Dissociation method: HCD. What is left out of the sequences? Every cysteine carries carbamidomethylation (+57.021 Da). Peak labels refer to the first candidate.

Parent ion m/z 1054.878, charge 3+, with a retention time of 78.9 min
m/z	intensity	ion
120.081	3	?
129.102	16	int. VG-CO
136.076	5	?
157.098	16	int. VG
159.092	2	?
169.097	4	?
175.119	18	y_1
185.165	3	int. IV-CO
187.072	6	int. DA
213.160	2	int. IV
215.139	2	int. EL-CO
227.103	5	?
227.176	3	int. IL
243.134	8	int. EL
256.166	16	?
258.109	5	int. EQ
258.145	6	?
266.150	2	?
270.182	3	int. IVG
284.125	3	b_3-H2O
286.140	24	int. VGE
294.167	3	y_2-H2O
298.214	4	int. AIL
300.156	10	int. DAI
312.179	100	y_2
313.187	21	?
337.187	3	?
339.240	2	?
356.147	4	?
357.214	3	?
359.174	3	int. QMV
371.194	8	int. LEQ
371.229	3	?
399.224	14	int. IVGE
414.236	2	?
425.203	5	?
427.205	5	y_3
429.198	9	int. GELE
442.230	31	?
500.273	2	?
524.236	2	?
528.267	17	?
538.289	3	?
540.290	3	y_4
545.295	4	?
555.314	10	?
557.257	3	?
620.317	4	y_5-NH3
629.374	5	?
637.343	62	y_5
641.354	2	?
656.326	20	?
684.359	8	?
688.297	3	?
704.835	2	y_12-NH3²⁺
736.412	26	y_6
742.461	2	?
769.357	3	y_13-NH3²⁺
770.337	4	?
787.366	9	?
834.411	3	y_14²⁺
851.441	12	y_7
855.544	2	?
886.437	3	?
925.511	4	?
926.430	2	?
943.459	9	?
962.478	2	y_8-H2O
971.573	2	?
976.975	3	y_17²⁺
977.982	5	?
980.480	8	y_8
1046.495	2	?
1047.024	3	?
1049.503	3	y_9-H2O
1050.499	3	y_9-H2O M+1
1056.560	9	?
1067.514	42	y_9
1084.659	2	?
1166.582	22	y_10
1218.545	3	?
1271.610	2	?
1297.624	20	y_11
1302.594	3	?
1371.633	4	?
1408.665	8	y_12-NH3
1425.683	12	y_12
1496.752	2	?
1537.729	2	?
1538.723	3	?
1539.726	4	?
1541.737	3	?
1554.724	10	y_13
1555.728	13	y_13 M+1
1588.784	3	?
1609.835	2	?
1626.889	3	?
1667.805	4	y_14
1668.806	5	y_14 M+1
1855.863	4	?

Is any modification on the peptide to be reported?
No.

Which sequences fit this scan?
TEAARDAILRIVGELEQMVSEDVPLDHR, 98%

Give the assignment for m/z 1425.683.
The ion y_12 accounts for m/z 1425.683: the last 12 residues (QMVSEDVPLDHR), charge 1+.

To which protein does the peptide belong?
Vigilin (HDLBP, Q00341), residues 1110 to 1137.